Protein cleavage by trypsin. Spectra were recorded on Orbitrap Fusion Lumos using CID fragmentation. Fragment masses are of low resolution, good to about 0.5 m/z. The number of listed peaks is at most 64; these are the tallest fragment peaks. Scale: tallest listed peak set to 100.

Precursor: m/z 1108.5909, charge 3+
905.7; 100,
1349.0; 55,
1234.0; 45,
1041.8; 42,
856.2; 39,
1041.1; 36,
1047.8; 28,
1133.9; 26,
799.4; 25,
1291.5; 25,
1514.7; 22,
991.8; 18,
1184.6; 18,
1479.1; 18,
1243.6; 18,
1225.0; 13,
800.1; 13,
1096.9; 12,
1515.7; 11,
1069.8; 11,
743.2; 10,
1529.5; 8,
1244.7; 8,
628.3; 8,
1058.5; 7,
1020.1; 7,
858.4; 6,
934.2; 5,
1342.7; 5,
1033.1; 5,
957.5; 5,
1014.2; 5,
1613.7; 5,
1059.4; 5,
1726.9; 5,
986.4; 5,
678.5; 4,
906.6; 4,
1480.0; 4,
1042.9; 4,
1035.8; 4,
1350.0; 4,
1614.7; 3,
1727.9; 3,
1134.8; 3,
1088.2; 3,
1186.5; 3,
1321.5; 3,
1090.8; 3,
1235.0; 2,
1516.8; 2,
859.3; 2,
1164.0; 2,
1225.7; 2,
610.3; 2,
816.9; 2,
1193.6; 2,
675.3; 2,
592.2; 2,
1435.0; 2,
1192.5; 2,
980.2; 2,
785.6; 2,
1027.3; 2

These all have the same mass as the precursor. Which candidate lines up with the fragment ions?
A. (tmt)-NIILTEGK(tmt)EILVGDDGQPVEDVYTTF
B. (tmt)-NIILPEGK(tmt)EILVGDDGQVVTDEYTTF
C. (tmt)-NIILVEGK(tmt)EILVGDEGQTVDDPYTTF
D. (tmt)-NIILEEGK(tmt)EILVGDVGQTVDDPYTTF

The answer is (tmt)-NIILEEGK(tmt)EILVGDVGQTVDDPYTTF, option D. Matched ions (b and y): 5 for A, 5 for B, 17 for C and 29 for D.

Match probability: 99%
Ions assigned:
610.3	y5-18
628.3	y5
678.5	b8^2
743.2	y6 or b9^2
799.4	b10^2
856.2	b11^2
858.4	y7
859.3	y7+i
905.7	b12^2
934.2	b13^2
957.5	y8
991.8	b14^2
1041.1	b15^2
1058.5	y9
1059.4	y9+i
1069.8	b16^2
1133.9	b17^2
1184.6	b18^2
1186.5	y10
1225.0	b19-18^2
1234.0	b19^2
1243.6	y11
1244.7	y11+i
1291.5	b20^2
1342.7	y12
1349.0	b21^2
1479.1	b23^2
1514.7	y14
1515.7	y14+i
1529.5	b24^2
1613.7	y15
1614.7	y15+i
1726.9	y16
1727.9	y16+i